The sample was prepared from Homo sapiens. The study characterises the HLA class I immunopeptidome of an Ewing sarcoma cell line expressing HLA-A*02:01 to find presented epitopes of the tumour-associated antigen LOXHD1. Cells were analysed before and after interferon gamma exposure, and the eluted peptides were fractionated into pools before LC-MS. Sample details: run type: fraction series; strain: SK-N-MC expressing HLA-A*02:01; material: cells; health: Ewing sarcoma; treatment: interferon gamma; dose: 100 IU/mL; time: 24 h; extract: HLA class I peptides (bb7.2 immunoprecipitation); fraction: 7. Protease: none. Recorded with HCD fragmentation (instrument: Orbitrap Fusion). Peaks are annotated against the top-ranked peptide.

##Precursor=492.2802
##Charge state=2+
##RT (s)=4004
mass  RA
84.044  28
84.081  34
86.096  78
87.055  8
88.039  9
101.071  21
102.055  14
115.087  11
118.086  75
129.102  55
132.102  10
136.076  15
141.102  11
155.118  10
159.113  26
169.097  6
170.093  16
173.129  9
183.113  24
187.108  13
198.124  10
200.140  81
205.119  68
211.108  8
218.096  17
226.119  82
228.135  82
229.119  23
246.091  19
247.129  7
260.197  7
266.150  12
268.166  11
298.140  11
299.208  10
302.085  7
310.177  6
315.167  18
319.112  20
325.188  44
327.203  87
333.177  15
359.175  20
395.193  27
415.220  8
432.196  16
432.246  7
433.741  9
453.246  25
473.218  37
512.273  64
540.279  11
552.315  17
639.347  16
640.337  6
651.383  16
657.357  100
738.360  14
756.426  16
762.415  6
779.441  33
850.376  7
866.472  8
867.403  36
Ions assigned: 84.044 Imm-Q-NH3, 86.096 Imm-L/I, 87.055 a1, 101.071 Imm-Q, 118.086 y1, 187.108 y2-H2O, 198.124 internal-PQ-CO, 200.140 a2, 205.119 y2, 211.108 b2-NH3, 226.119 internal-PQ, 228.135 b2, 299.208 a3, 310.177 b3-NH3, 315.167 y3-H2O, 325.188 internal-VPQ, 327.203 b3, 333.177 y3, 415.220 y4-NH3, 432.246 y4, 453.246 internal-PQVQ, 540.279 internal-PQVQS, 552.315 b5, 639.347 y6-H2O, 640.337 y6-NH3, 651.383 b6, 657.357 y6, 756.426 y7, 762.415 b7-NH3, 779.441 b7, 866.472 b8
Top candidate: NLVPQVQSV, 99%
Modifications: none
Precursor error: +1.1 ppm
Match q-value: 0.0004
Protein match: Serine/threonine-protein kinase Nek1 (NEK1, Q96PY6)
Location: 997-1005
Measured neutral mass: 982.546 Da
Order not shown by the fragments: N1-L2, P4-Q5
Further peaks fit a co-eluting peptide: NMLNPPAEV/2 at m/z 492.75, with 246.091 b2, 247.129 y2, 359.175 b3, 473.218 b4, 512.273 y5, 738.360 b7, 867.403 b8